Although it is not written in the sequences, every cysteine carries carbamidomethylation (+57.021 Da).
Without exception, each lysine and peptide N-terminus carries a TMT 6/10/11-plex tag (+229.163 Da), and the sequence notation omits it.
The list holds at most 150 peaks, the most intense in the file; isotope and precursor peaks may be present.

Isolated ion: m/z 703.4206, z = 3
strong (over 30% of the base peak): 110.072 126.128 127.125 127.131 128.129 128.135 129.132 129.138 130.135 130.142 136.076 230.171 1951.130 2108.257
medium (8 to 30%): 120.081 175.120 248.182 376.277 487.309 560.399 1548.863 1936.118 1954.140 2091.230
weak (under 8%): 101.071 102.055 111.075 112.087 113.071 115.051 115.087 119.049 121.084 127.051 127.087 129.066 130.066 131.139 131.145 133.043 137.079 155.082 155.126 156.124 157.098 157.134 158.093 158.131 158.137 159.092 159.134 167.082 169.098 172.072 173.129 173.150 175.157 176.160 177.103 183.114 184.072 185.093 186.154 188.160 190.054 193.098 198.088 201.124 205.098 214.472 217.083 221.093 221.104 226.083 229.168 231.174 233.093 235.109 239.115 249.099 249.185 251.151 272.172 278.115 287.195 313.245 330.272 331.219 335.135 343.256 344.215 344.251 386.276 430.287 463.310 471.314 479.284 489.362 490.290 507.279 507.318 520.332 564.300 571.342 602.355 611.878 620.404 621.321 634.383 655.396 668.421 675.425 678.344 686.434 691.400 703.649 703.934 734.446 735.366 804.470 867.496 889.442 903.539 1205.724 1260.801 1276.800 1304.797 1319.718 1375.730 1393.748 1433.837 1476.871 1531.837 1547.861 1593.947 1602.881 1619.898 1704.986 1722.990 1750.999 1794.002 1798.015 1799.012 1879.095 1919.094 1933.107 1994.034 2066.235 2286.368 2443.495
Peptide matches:
1) REWFKVEDAIK [0.99]
Modifications: only the fixed ones; Share of listed intensity explained: 67%; Backbone bonds with an ion: 9 of 10; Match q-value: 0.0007; Measured neutral mass: 2107.240 Da; Residues whose order the peaks leave open: W3-F4
Labelled peaks: {"129.132": "reporter ion", "2108.257": "precursor", "127.131": "reporter ion", "128.129": "reporter ion", "126.128": "reporter ion", "130.142": "reporter ion", "127.125": "reporter ion", "230.171": "intact tag", "130.135": "reporter ion", "129.138": "reporter ion", "128.135": "reporter ion", "1548.863": "b8", "120.081": "immonium F", "376.277": "y1", "560.399": "y3", "102.055": "immonium E", "1531.837": "b8-17", "1619.898": "b9", "231.174": "intact tag+i", "1433.837": "b7", "159.092": "immonium W", "131.145": "reporter ion", "131.139": "reporter ion", "1722.990": "y10", "489.362": "y2", "121.084": "immonium F+i", "1205.724": "b5", "804.470": "y5", "386.276": "b1", "675.425": "y4", "112.087": "immonium R-17", "1593.947": "y9", "1602.881": "b9-17", "1704.986": "y10-18", "1304.797": "b6", "1276.800": "a6", "1260.801": "y7", "903.539": "y6"}

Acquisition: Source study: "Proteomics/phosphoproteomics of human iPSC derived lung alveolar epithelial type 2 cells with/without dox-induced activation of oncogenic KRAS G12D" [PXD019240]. The sample originates from Homo sapiens. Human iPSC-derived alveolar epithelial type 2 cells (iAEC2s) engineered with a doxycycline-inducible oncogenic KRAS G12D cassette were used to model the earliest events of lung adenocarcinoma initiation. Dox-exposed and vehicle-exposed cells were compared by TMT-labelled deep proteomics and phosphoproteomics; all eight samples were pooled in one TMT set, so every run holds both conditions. The sample: strain: iPSC line with NKX2-1 GFP and SFTPC tdTomato reporters; material: iPSC-derived alveolar epithelial type 2 cells; genotype: doxycycline-inducible KRAS G12D in AAVS1; extract: whole proteome; tmt mix: doxycycline vs vehicle. The peptides come from proteins digested with trypsin. What were the spectra measured on? Q Exactive HF-X. These are deconvoluted peaks, so an ion of higher charge, the precursor included, can appear at its 1+ m/z.